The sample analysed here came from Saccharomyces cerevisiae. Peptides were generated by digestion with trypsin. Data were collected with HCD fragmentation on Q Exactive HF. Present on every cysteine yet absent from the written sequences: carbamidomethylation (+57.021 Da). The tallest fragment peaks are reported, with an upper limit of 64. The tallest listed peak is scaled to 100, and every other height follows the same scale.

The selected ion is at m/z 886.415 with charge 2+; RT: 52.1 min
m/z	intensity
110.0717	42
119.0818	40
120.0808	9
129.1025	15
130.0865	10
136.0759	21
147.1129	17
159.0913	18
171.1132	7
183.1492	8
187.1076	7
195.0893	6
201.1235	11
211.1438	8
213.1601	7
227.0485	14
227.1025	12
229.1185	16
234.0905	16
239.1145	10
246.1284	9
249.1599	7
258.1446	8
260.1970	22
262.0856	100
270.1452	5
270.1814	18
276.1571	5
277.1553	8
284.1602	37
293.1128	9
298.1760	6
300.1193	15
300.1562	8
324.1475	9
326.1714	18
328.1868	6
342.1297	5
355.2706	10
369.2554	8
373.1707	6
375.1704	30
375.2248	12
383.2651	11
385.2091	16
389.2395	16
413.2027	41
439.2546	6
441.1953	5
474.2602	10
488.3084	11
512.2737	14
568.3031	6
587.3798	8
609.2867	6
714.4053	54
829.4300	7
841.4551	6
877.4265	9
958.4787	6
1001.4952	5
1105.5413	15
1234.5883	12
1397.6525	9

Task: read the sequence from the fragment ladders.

The precursor's neutral mass is 1770.815 Da, given m/z 886.415 and charge 2+.

y series | from C-terminus | start H2O + H+ (19.018):
y1 147.1129: +128.0951 = K
y2 276.1571: +129.0442 = E
y3 389.2395: +113.0824 = L/I
y4 488.3084: +99.0689 = V
y6 714.4053: +226.0969 = tentatively E + P, order unknown
y7 829.4300: +115.0247 = D
y8 958.4787: +129.0487 = E
y9 1105.5413: +147.0626 = F
y10 1234.5883: +129.0470 = E
y11 1397.6525: +163.0642 = Y
Whole peptide (MH+) minus the last y ion: 374.17 = an unresolved gap

b series from the N-terminal end, starting value H+ (1.007):
b2 262.0856: +261.0783 = tentatively C(+57.02) + T, or M(+15.99) + N, order unknown
b3 375.1704: +113.0848 = L/I

Sequence with mass gaps: <261.0783>LYEFED<226.0969>VLEK. Any L could be I.

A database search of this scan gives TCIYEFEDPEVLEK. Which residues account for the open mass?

Gap 261.0783 -> TC(cam) (261.078)
Gap 226.0969 -> PE (226.095)
Total: 1770.802 Da calculated, 1770.815 Da from the precursor.

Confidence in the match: 90%
Fragment ions:
b2+: 262.0856
y6+: 714.4053
b3+: 375.1704
immonium Y: 136.0759
internal PEV: 326.1714
y1+: 147.1129
a2+: 234.0905
y3+: 389.2395
y1-H2O+: 129.1025
y9+: 1105.5413
y10+: 1234.5883
y4+: 488.3084
y1-NH3+: 130.0865
immonium F: 120.0808
y11+: 1397.6525
y2-H2O+: 258.1446
y7+: 829.4300
y8+: 958.4787
internal PEVL: 439.2546
y10-NH3++: 609.2867
y2+: 276.1571
internal EDP: 342.1297
internal DPEV: 441.1953